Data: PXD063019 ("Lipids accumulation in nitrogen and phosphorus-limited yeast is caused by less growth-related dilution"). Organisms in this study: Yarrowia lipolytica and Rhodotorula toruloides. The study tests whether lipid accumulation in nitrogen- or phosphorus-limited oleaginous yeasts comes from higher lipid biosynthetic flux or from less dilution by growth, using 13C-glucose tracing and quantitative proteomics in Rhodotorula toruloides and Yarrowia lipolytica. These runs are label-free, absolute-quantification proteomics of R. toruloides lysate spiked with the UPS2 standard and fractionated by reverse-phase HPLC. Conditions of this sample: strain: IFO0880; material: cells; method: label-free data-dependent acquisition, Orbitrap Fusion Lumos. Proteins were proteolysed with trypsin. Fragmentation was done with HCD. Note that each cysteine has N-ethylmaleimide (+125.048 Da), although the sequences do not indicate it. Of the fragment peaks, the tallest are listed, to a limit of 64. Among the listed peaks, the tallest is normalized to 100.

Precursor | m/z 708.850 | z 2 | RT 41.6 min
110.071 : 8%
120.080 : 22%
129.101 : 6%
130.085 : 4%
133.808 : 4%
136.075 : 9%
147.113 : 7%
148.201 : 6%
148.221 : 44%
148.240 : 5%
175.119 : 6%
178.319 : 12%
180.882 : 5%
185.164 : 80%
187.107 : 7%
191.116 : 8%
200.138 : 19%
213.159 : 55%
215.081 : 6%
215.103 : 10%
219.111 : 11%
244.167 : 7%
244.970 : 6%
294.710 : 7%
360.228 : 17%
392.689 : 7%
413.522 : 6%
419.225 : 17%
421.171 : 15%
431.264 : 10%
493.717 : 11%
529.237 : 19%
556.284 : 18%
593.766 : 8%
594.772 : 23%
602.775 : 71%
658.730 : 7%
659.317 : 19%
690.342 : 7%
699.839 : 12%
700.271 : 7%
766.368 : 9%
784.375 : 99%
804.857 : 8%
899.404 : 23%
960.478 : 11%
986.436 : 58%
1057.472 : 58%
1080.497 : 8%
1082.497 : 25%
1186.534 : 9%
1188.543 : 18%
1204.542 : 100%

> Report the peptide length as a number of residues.
The peptide is 13 residues long.

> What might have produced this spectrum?
VIFASDPMHGNTK (confidence 99%)

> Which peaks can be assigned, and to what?
mz,ion
110.071,immonium H
120.080,immonium F
129.101,y1-18
130.085,y1-17
147.113,y1
185.164,a2
191.116,FA-28 internal
213.159,b2
219.111,FA internal
360.228,b3
392.689,y7^2
419.225,y4
421.171,FASD internal
431.264,b4
493.717,y9^2
529.237,y10^2
556.284,y5
593.766,y11-18^2
602.775,y11^2
659.317,y12^2
699.839,p-18^2
766.368,y7-18
784.375,y7
899.404,y8
986.436,y9
1057.472,y10
1186.534,y11-18
1204.542,y11

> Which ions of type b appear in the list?
b2, b3 and b4.

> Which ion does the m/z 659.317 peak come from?
Identity of m/z 659.317: y12^2 - the last 12 residues (IFASDPMHGNTK), charge 2+.

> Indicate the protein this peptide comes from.
Phospho-2-dehydro-3-deoxyheptonate aldolase (RHTO0S_15e03422g, A0A061BD76, Rhodotorula toruloides), residues 388 to 400 (not unique: other genes encoding it, 1).

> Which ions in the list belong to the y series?
y1, y4, y5, y7, y8, y9, y10, y11 and y12.